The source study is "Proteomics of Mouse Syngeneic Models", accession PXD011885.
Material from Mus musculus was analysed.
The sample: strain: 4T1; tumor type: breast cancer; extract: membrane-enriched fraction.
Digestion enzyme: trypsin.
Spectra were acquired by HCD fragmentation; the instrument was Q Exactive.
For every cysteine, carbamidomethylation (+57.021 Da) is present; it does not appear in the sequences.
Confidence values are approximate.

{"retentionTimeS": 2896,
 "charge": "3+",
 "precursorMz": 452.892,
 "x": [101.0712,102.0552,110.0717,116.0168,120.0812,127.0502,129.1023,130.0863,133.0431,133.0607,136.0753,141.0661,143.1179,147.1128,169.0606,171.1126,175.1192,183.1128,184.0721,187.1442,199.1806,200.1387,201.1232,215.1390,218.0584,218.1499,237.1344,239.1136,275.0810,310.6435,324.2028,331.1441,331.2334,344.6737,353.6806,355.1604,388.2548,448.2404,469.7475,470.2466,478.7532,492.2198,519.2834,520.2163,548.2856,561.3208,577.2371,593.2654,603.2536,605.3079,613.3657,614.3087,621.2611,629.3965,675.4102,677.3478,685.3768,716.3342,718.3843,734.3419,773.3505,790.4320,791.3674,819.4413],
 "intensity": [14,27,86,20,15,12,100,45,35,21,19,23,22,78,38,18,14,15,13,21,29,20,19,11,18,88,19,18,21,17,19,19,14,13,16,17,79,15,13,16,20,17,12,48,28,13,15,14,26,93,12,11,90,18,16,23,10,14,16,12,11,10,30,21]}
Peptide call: EGDVHTLGCGIAK
Estimated probability: 0.99
Mods: only the fixed ones
Matched intensity: 70%
Protein: Integrin alpha-V (Itgav, P43406)
Neutral mass: 1355.654 Da
What each peak is: 147.1128 (y1 +K); 218.1499 (y2 +A); 331.2334 (y3 +I); 388.2548 (y4 +G); 548.2856 (y5 +C); 605.3079 (y6 +G); 718.3843 (y7 +L); 819.4413 (y8 +T); 478.7532 (y9^2 +H); 614.3087 (y12^2 +GDV); 129.1023 (y1-18); 130.0863 (y1-17); 200.1387 (y2-18); 201.1232 (y2-17); 469.7475 (y9-18^2); 519.2834 (y10-18^2); 169.0606 (b2-18); 520.2163 (b5-18); 621.2611 (b6-18); 734.3419 (b7-18); 791.3674 (b8-18); 102.0552 (a1); 143.1179 (int. LG-28); 171.1126 (int. LG); 187.1442 (int. TL-28); 215.1390 (int. TL); 218.0584 (int. GC); 237.1344 (int. VH); 239.1136 (int. HT); 275.0810 (int. GCG); 331.1441 (int. LGC); 110.0717 (Imm-H); 133.0431 (Imm-C(cam))